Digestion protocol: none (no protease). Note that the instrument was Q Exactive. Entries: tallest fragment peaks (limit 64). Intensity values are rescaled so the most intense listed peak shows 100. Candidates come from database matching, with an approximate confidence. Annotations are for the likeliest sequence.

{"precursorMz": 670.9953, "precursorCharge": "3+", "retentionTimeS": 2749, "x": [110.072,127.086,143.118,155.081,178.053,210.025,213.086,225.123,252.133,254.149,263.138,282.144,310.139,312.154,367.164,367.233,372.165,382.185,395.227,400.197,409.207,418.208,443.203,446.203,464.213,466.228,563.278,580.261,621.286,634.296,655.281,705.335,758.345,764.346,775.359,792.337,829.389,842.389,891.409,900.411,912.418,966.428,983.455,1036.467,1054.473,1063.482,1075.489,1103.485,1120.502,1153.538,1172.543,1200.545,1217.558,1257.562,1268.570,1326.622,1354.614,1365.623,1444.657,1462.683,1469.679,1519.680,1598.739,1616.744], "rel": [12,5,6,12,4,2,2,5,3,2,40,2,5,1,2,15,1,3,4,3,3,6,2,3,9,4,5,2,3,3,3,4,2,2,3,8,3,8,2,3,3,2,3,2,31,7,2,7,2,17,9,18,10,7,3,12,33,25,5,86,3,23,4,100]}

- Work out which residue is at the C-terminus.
  Phenylalanine, F.

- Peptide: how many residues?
  19 amino acid residues.

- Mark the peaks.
  - y2, 263.138
- y3, 400.197
- y5, 634.296
- y6, 705.335
- y7, 842.389
- y9, 1054.473
- y10, 1153.538
- y11, 1268.570
- y12, 1365.623
- y13, 1462.683
- y14, 1519.680
- y15, 1616.744
- b2, 225.123
- b3, 282.144
- b4, 395.227
- y3-H2O, 382.185
- y9-H2O, 1036.467
- y13-H2O, 1444.657
- y15-H2O, 1598.739
- a3, 254.149
- a4, 367.233
- int(PG-CO), 127.086
- int(PG), 155.081
- int(PD), 213.086
- int(PGP), 252.133
- int(PPD), 310.139
- int(PDV), 312.154
- int(AYH), 372.165
- int(PPDV), 409.207
- int(HAAY), 443.203
- int(PGPPD), 464.213
- int(PGPPDV), 563.278
- int(PPDVPD), 621.286
- int(PDHAAY), 655.281
- H immonium, 110.072

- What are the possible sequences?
  [-17.0265]-QLGLPGPPDVPDHAAYHPF, high, 99%

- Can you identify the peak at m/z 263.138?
  m/z 263.138, ion y2, the last 2 residues (PF), charge 1+.

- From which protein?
  Inter-alpha-trypsin inhibitor heavy chain H4 (ITIH4, Q14624), residues 669 to 687.

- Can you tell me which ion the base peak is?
  The signal at m/z 1616.744 is annotated y15: the last 15 residues (PGPPDVPDHAAYHPF), charge 1+.